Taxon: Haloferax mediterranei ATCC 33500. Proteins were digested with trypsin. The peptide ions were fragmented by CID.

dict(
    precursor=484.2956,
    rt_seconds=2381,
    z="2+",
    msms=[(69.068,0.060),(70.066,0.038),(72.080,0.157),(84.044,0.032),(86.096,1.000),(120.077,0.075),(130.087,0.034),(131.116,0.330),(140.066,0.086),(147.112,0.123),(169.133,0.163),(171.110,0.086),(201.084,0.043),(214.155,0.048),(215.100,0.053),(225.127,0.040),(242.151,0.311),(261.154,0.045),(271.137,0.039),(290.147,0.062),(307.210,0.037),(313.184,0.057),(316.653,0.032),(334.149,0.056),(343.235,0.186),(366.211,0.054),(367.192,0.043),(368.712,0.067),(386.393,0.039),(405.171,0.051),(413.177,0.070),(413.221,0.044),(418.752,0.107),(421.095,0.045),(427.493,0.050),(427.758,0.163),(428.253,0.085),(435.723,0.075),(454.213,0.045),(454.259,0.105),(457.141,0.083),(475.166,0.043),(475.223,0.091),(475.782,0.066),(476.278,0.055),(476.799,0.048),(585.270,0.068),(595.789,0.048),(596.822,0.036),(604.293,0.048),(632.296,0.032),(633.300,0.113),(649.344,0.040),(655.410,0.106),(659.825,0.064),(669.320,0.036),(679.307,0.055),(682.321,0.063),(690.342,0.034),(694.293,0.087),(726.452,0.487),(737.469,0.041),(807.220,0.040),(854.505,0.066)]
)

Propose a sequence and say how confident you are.
IQAAQIPVK
P(correct): 85%

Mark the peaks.
70.066 [imm P]; 72.080 [imm V]; 84.044 [imm Q-NH3]; 86.096 [imm L/I]; 130.087 [y1-NH3]; 147.112 [y1]; 214.155 [a2]; 225.127 [b2-NH3]; 242.151 [b2]; 313.184 [b3]; 343.235 [y3]; 366.211 [b4-H2O]; 367.192 [b4-NH3]; 427.758 [y8^2+]; 475.782 [p-NH3^2+]; 655.410 [y6]; 726.452 [y7]; 854.505 [y8]

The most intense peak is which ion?
The ion imm L/I gives the peak at m/z 86.096; it corresponds to the immonium ion of leucine or isoleucine.

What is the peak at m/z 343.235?
At m/z 343.235: y3, corresponding to the last 3 residues (PVK), charge 1+.